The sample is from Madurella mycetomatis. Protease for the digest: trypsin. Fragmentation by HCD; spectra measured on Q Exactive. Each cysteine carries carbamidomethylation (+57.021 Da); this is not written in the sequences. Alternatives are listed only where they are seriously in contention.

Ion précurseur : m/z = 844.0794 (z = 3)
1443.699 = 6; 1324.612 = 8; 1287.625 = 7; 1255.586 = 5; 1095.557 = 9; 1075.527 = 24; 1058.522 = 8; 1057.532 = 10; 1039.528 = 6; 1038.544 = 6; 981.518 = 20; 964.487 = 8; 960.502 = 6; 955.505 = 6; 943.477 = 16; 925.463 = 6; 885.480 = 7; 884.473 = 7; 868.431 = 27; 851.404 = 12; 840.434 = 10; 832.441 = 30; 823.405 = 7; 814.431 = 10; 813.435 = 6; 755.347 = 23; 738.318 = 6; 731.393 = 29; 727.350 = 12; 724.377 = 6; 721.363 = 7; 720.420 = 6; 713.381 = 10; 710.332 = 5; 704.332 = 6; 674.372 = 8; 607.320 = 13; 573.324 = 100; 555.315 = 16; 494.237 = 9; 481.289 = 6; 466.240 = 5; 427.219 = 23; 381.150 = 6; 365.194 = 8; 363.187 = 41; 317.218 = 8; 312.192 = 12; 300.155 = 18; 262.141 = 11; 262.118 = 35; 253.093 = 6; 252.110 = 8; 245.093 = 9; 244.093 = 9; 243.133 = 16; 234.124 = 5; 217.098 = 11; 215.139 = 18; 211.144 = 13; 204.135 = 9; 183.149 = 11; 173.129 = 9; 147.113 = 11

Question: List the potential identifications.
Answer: FNLENHLLGGCSIDQTGTPLTDK 99%

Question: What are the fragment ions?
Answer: 147.11: y1, 183.15: PL-CO internal, 211.14: PL internal, 215.14: LT internal, 234.12: a2, 243.13: LE internal, 244.09: EN internal, 245.09: b2-NH3, 252.11: NH internal, 262.12: b2, 262.14: y2, 312.19: TPL internal, 363.19: y3, 365.19: NHL internal, 381.15: ENH internal, 427.22: PLTD internal, 494.24: LENH internal, 555.32: y5-H2O, 573.32: y5, 674.37: y6, 713.38: y7-H2O, 727.35: a6, 731.39: y7, 738.32: b6-NH3, 755.35: b6, 814.43: y8-H2O, 832.44: y8, 840.43: a7, 851.40: b7-NH3, 868.43: b7, 943.48: y9-NH3, 960.50: y9, 964.49: b8-NH3, 981.52: b8, 1038.54: b9, 1075.53: y10, 1095.56: b10, 1255.59: b11, 1324.61: b12-H2O

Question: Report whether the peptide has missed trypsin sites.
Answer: Count: 0.

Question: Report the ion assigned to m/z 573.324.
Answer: That's y5 at m/z 573.324, in other words the last 5 residues (PLTDK), charge 1+.

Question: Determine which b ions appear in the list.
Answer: b2, b6, b7, b8, b9, b10 and b11.

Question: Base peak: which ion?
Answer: m/z 573.324 is assigned as y5, that is, the last 5 residues (PLTDK), charge 1+.